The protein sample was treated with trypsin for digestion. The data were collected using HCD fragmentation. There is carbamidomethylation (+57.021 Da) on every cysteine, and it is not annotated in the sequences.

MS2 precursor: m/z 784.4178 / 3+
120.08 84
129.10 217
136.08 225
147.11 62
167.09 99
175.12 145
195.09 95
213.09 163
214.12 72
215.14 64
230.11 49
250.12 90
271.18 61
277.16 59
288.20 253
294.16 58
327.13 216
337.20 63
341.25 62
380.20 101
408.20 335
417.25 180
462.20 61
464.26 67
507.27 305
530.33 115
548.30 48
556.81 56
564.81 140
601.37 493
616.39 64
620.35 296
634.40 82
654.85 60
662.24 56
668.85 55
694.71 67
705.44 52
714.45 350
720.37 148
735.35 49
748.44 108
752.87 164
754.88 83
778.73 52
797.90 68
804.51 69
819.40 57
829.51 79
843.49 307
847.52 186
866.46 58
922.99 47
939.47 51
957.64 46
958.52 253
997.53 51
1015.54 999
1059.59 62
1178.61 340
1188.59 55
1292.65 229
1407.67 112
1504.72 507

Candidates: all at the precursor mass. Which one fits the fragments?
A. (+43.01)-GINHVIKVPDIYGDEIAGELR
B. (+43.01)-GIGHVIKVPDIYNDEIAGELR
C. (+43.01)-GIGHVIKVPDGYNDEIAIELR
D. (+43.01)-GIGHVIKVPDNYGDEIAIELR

D, sequence (+43.01)-GIGHVIKVPDNYGDEIAIELR. The b and y ions that match come to 4 for A, 16 for B, 23 for C and 26 for D.

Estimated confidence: 0.99
Peak labels:
136.08 imm(Y)
167.09 int(GH-CO)
175.12 y1
195.09 int(GH)
213.09 int(PD)
214.12 b2
271.18 y2-NH3
288.20 y2
294.16 int(GHV)
327.13 int(PDN)
341.25 int(VIK)
380.20 a4
408.20 b4
417.25 y3
507.27 b5
530.33 y4
601.37 y5
620.35 b6
662.24 int(PDNYGD)
668.85 b12^2
714.45 y6
748.44 b7
752.87 y13^2
754.88 b14^2
819.40 b15^2
829.51 b8-H2O
843.49 y7
847.52 b8
866.46 y15^2
922.99 y16^2
958.52 y8
997.53 y9-H2O
1015.54 y9
1059.59 b10
1178.61 y10
1292.65 y11
1407.67 y12
1504.72 y13